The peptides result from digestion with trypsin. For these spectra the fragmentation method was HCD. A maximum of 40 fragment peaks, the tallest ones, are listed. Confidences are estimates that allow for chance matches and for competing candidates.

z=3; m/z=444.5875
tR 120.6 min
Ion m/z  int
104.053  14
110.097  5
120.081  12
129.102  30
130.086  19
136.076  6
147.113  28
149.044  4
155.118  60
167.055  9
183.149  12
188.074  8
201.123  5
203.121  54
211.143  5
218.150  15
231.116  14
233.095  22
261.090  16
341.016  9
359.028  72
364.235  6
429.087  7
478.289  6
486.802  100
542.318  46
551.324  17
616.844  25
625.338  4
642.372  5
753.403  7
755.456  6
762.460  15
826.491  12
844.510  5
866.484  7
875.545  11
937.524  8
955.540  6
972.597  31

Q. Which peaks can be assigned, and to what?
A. 147.113 (y1 +K); 218.150 (y2 +A); 762.460 (y6); 875.545 (y7 +L); 972.597 (y8 +P); 486.802 (y8++); 551.324 (y9++ +E); 616.844 (y10++ +M); 231.116 (b2 +VM); 129.102 (y1-H2O); 130.086 (y1-NH3); 201.123 (y2-NH3); 478.289 (y8-NH3++); 542.318 (y9-H2O++); 203.121 (a2); 183.149 (int PL-CO); 211.143 (int PL); 233.095 (int ME-CO); 261.090 (int ME); 642.372 (int PLFRQ); 755.456 (int PLFRQL); 104.053 (imm(M)); 120.081 (imm(F))

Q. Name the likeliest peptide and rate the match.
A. VMEPLFRQLAK
How sure: 0.99
Other possibilities: none in contention

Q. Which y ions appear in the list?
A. y1, y2, y6, y7, y8, y9 and y10.

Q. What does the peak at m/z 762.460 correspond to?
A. Ion: y6. m/z: 762.460. Corresponds to the last 6 residues (FRQLAK), charge 1+.

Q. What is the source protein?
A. Serine/threonine-protein phosphatase 2A 56 kDa regulatory subunit delta isoform (PPP2R5D, Q14738), residues 399 to 409.